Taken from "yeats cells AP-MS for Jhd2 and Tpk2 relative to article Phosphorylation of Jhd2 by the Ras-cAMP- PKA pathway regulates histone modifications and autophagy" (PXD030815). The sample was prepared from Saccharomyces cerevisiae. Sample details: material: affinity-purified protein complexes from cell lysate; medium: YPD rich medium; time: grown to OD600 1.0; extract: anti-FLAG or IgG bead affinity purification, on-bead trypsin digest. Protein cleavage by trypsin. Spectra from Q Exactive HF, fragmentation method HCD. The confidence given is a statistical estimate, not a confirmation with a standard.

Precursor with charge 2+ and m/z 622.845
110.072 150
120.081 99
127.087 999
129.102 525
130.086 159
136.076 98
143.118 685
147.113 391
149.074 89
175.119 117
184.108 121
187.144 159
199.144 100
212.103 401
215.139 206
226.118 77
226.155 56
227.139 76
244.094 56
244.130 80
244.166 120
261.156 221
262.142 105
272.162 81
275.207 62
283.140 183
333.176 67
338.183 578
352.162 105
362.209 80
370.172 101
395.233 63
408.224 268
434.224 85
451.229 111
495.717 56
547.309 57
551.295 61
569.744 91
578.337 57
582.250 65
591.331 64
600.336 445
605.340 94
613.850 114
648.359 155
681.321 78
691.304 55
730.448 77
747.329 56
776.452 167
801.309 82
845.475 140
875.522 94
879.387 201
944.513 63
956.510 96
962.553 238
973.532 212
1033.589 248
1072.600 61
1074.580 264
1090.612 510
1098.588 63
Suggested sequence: [Carbamidomethyl]-ITQDAAEAIKK
Match probability: 0.80
Precursor neutral mass: 1243.675 Da
Explained peaks: 129.102 = y1-H2O | 130.086 = y1-NH3 | 143.118 = a1 | 147.113 = y1 | 244.166 = a2 | 272.162 = b2 | 275.207 = y2 | 730.448 = y7 | 845.475 = y8 | 956.510 = y9-NH3 | 973.532 = y9 | 1074.580 = y10 | 1098.588 = b10